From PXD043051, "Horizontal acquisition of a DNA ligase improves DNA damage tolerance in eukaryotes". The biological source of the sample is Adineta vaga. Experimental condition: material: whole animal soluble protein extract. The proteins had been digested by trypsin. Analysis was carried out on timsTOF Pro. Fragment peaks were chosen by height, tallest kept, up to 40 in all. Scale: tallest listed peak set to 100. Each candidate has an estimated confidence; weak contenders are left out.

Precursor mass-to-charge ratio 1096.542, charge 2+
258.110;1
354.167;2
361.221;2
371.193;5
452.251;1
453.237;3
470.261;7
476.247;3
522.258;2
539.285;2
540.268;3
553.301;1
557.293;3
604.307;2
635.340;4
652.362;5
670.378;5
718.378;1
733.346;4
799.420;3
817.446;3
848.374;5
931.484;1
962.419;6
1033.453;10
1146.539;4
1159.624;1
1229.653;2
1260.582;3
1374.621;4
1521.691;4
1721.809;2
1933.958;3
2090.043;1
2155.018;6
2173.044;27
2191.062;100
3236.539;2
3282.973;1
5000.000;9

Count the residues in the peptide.
The peptide is 19 residues long.

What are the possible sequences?
QELVTLFTNLANDEQDSVR
ID confidence: secure, 98%
Other contenders: none close

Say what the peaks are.
m/z 258.110: b2
m/z 354.167: b3-NH3
m/z 361.221: y3
m/z 371.193: b3
m/z 452.251: b4-H2O
m/z 453.237: b4-NH3
m/z 470.261: b4
m/z 476.247: y4
m/z 553.301: b5-H2O
m/z 604.307: y5
m/z 733.346: y6
m/z 848.374: y7
m/z 962.419: y8
m/z 1033.453: y9
m/z 1146.539: y10
m/z 1159.624: b10
m/z 1260.582: y11

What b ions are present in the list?
b2, b3, b4 and b10.

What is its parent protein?
Phosphatase PP2A regulatory subunit A/Splicing factor 3B subunit 1-like HEAT repeat domain-containing protein (JYZ213_LOCUS33849, A0A815FIG1, Adineta steineri), residues 205 to 223; it is shared, with other genes numbering 1.

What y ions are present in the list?
y3, y4, y5, y6, y7, y8, y9, y10 and y11.

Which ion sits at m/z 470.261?
m/z 470.261 is due to b4, that is, the first 4 residues (QELV), charge 1+.